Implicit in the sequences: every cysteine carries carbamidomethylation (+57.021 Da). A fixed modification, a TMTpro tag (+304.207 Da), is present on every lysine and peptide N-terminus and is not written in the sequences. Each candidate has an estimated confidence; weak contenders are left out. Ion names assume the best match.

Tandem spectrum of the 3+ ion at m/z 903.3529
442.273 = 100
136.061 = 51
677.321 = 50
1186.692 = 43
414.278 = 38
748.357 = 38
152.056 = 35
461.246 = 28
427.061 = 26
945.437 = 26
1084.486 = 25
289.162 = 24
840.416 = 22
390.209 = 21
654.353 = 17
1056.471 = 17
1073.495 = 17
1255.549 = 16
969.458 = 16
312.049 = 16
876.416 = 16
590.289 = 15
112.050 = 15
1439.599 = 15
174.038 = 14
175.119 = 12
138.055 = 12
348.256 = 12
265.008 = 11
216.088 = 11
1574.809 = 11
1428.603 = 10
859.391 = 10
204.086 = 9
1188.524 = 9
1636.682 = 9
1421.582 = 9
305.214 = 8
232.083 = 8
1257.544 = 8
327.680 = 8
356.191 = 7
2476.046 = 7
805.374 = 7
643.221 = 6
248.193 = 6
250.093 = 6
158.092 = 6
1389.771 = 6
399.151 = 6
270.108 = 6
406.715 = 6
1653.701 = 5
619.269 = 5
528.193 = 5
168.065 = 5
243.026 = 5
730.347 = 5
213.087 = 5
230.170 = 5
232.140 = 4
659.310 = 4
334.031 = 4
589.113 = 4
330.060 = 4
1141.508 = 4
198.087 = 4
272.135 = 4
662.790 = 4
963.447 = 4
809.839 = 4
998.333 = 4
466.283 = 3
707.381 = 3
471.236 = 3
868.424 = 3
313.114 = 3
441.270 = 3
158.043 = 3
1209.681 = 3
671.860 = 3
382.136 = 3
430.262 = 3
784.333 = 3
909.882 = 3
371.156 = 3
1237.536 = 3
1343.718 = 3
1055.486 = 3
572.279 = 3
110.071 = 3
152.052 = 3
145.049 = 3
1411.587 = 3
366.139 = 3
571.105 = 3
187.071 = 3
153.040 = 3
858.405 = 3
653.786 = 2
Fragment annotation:
* 442.27 = b1
* 677.32 = y7
* 414.28 = a1
* 748.36 = y8
* 461.25 = y5
* 945.44 = y10-H3PO4
* 1084.49 = b7
* 289.16 = y3
* 840.42 = b5
* 390.21 = y4
* 654.35 = b3
* 1073.50 = y11-H3PO4
* 1255.55 = b9
* 969.46 = b6
* 876.42 = y9
* 590.29 = y6
* 1439.60 = b11-H3PO4
* 175.12 = y1
* 859.39 = y9-NH3
* 1188.52 = y12-H3PO4
* 305.21 = intact tag
* 327.68 = b3++
* 356.19 = b4++
* 643.22 = internal PDGEED
* 158.09 = y1-NH3
* 399.15 = internal PDGE
* 270.11 = internal PDG
* 619.27 = b9-H2O++
* 528.19 = internal PDGEE
* 730.35 = y8-H2O
* 213.09 = internal PD
* 232.14 = y2
* 659.31 = y7-H2O
* 1141.51 = b8
* 272.14 = y3-NH3
* 662.79 = b10-H3PO4++
* 784.33 = b12-H3PO4++
* 1237.54 = b9-H2O
* 572.28 = y6-H2O
* 110.07 = imm H
* 187.07 = internal GE
* 858.41 = y9-H2O
Peptide call: HPDGEEDGNS(ph)DQS(ph)QASEATGGR
How sure: 99%
Competing matches: none found
Molecular formula: C93[13C]7H157N31[15N]2O51P2
Mass error: +0.4 ppm
Explained intensity: 57%
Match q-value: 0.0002
Source protein: Melanoma-associated antigen D1 (Maged2, Q9ER67)
Location: 182-203
Organism: Mus musculus
Precursor neutral mass: 2707.037 Da

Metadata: The sample is from Mus musculus. Experimental condition: material: chondrocytes; extract: phosphopeptide enriched (Fe-NTA); fraction: 06. Proteins were cut into peptides with trypsin. Spectra were acquired on Orbitrap Fusion Lumos.